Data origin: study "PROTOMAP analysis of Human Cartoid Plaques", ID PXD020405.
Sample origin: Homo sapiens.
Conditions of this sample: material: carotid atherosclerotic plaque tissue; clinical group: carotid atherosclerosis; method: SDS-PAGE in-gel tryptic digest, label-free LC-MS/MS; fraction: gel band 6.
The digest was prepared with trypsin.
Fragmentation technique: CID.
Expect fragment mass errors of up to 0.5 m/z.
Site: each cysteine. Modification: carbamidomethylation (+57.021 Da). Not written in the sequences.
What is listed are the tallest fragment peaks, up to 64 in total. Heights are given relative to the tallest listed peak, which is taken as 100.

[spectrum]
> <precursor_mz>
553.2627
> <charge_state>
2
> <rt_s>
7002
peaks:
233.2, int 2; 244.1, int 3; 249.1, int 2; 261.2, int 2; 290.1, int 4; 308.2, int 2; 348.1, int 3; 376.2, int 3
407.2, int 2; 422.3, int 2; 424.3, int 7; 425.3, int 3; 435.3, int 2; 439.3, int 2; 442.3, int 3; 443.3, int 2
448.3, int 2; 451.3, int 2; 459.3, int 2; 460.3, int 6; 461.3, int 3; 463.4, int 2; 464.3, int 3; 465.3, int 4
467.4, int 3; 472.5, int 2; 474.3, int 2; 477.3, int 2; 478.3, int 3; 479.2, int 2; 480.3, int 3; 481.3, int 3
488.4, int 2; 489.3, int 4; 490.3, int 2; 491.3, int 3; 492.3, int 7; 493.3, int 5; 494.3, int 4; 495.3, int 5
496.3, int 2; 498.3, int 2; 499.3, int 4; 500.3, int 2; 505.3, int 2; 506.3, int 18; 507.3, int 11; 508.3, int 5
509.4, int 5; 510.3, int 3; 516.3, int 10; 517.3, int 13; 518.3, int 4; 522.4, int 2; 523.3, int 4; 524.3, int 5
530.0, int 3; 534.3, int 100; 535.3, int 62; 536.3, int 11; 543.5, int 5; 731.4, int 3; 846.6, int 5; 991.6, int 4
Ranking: none found
Precursor neutral mass: 1104.511 Da